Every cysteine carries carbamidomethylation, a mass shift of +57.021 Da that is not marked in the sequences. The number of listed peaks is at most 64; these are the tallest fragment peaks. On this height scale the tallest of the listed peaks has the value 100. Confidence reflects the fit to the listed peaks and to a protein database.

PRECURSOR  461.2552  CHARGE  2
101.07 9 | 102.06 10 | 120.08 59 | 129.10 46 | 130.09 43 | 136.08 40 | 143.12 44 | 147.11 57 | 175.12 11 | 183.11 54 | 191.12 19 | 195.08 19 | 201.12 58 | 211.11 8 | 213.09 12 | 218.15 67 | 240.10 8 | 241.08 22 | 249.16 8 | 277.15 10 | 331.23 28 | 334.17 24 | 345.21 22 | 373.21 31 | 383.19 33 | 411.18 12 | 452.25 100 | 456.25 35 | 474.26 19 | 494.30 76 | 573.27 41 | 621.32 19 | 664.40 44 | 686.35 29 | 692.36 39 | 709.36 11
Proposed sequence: QEGIYLAK
Posterior probability: 0.99
Modified residues: none
Molecular formula: C42H68N10O13
Precursor error: -1.0 ppm
Bonds covered: 5 of 7
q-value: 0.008
Protein match: NADH:ubiquinone reductase (non-electrogenic) (BN1205_082690, B9PTW2)
Protein positions: 558-565
Organism: Toxoplasma gondii
Neutral mass: 920.496 Da
Stretches of unproven order: Q1-E2, G3-I4
Fragment assignments:
101.07 9 a1 | 102.06 10 imm(E) | 120.08 59 none | 129.10 46 y1-H2O | 130.09 43 y1-NH3 | 136.08 40 imm(Y) | 143.12 44 none | 147.11 57 y1 | 175.12 11 none | 183.11 54 none | 191.12 19 none | 195.08 19 none | 201.12 58 y2-NH3 | 211.11 8 none | 213.09 12 none | 218.15 67 y2 | 240.10 8 b2-H2O | 241.08 22 b2-NH3 | 249.16 8 IY-CO internal | 277.15 10 IY internal | 331.23 28 y3 | 334.17 24 GIY internal | 345.21 22 none | 373.21 31 none | 383.19 33 none | 411.18 12 b4-NH3 | 452.25 100 p-H2O^2+ | 456.25 35 none | 474.26 19 none | 494.30 76 y4 | 573.27 41 b5-H2O | 621.32 19 none | 664.40 44 y6 | 686.35 29 b6-H2O | 692.36 39 none | 709.36 11 none

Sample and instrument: In terms of species, the sample is from Toxoplasma gondii RH. Conditions of this sample: strain: RH Δku80 TATi; material: tachyzoites; treatment: biotin; dose: 150 µM; time: 24 h; medium: ED1 medium in human foreskin fibroblasts; extract: streptavidin pulldown. Digested with trypsin. Analysis was carried out on Q Exactive.